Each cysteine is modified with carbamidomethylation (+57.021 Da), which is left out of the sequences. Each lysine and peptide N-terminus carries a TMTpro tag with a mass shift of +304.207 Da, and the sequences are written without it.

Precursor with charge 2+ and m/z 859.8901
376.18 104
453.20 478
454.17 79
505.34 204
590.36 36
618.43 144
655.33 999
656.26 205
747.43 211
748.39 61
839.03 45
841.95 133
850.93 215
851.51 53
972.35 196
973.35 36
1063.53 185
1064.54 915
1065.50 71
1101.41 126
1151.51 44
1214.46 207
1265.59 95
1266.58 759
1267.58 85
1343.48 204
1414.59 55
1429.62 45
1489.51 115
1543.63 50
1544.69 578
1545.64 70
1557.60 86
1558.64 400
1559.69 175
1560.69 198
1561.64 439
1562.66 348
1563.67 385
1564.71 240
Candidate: AEIEN(+0.98)SDSDYDR
Posterior probability: 80%
Peak annotations: 376.18 (b1+); 453.20 (y3+); 454.17 (y3+ 13C); 505.34 (b2+); 590.36 (a3+); 618.43 (b3+); 655.33 (y5+); 656.26 (y5+ 13C); 747.43 (b4+); 748.39 (b4+ 13C); 850.93 (parent-H2O++); 972.35 (y8+); 973.35 (y8+ 13C); 1064.54 (b7+); 1065.50 (b7+ 13C); 1101.41 (y9+); 1151.51 (b8+); 1214.46 (y10+); 1266.58 (b9+); 1267.58 (b9+ 13C); 1343.48 (y11+); 1429.62 (b10+); 1544.69 (b11+); 1545.64 (b11+ 13C)

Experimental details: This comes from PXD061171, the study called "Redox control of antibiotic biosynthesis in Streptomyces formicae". organism=Streptomyces formicae. Conditions of this sample: material: whole-cell biomass; medium: SFM agar; time: 5 days growth. The sample was digested using trypsin. Precursors were fragmented using CID; instrument: Orbitrap Eclipse. MS2 resolution: low (0.5 m/z tolerance).